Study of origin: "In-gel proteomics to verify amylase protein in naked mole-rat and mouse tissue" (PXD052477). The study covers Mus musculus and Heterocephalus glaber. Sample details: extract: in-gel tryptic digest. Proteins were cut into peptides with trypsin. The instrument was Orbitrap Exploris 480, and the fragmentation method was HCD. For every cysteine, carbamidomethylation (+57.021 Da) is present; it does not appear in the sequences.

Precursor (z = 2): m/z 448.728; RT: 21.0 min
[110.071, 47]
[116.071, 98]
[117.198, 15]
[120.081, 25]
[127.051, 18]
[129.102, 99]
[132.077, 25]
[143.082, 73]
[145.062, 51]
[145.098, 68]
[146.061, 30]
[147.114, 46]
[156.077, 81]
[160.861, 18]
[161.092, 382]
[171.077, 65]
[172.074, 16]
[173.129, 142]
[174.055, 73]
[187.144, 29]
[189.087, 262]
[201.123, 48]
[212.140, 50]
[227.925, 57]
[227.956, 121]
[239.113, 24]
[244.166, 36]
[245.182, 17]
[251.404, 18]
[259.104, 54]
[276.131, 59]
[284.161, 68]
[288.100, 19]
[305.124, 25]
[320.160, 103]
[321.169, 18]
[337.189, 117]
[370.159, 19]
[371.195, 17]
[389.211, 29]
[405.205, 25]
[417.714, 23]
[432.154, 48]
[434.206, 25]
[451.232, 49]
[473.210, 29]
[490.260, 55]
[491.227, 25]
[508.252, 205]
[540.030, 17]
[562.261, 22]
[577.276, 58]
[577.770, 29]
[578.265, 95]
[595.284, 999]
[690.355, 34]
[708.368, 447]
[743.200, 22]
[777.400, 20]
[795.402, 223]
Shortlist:
* TSISGNW(kyn)K | 90%
Modified residues: oxidation to kynurenine on W7
Formula: C38H61N11O14
Theoretical neutral mass: 895.4399 Da
Matched intensity: 74%
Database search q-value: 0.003
Measured neutral mass: 895.441 Da
Annotation: 127.051: internal SG-H2O, 129.102: y1-H2O, 145.062: internal SG, 147.114: y1, 161.092: a2, 171.077: b2-H2O, 172.074: internal GN, 173.129: internal SI-CO, 189.087: b2, 201.123: internal SI, 259.104: internal SGN, 284.161: b3-H2O, 305.124: internal NW(kyn), 320.160: y2-NH3, 337.189: y2, 371.195: b4-H2O, 434.206: y3-NH3, 451.232: y3, 491.227: y4-NH3, 508.252: y4, 577.276: y5-H2O, 578.265: y5-NH3, 595.284: y5, 690.355: y6-H2O, 708.368: y6, 777.400: y7-H2O, 795.402: y7